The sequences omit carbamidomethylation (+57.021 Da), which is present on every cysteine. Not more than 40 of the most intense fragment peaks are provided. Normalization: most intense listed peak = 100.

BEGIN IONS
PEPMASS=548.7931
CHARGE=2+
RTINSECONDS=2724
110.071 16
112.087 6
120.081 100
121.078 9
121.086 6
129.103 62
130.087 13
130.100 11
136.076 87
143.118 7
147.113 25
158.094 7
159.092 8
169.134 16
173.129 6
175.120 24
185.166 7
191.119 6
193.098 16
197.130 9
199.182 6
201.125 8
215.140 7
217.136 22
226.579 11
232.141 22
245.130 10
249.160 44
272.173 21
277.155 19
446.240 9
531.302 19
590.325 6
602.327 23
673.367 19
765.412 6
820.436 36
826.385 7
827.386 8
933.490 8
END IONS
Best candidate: YLFAGVVDGR (confident)
Modified residues: none | Calculated mass: 1095.5713 Da | Precursor error: +0.3 ppm | Bonds covered: 6 of 9
Explained peaks: [(112.087, "immonium R-NH3"), (120.081, "immonium F"), (121.086, "immonium F M+1"), (136.076, "immonium Y"), (158.094, "y1-NH3"), (175.120, "y1"), (232.141, "y2"), (249.160, "a2"), (277.155, "b2"), (446.240, "y4"), (602.327, "y6"), (673.367, "y7"), (820.436, "y8")]

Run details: Sample from Arabidopsis thaliana. Recorded for this sample: strain: Col-0; genotype: wild type; treatment: 15N metabolic labelling. Protein digestion was performed with trypsin. Mass spectrometer: Orbitrap Exploris 240. Fragmentation method: HCD.